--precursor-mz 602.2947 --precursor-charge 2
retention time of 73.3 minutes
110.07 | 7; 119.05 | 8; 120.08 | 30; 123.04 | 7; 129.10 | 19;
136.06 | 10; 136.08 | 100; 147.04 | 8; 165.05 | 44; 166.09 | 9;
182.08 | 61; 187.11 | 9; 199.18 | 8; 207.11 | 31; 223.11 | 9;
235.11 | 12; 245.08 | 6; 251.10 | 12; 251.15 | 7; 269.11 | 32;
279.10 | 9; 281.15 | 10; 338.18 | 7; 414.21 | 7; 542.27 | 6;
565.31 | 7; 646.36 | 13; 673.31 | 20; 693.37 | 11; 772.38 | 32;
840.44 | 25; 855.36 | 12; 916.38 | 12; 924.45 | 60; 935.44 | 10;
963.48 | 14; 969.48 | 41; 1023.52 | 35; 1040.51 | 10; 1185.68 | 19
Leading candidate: YAEFQNIRY (99%)
PTMs: none
Chemical formula: C56H78N14O16
Calculated mass: 1202.5720 Da
Intensity explained: 42%
Neutral mass: 1202.575 Da
Marked peaks:
| m/z | ion |
|---|---|
| 182.08 | y1 |
| 338.18 | y2 |
| 565.31 | y4 |
| 693.37 | y5 |
| 840.44 | y6 |
| 969.48 | y7 |
| 1040.51 | y8 |
| 235.11 | b2 |
| 207.11 | a2 |
| 120.08 | immonium F |
| 136.08 | immonium Y |

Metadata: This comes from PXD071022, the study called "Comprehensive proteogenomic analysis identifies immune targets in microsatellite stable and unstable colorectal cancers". The origin of the sample is Homo sapiens. Recorded for this sample: material: primary tumor tissue (colon); clinical group: colorectal adenocarcinoma; extract: HLA class I peptides (W6/32 immunoprecipitation). Digestion protocol: none (no protease). Tandem mass spectra were obtained on Orbitrap Ascend.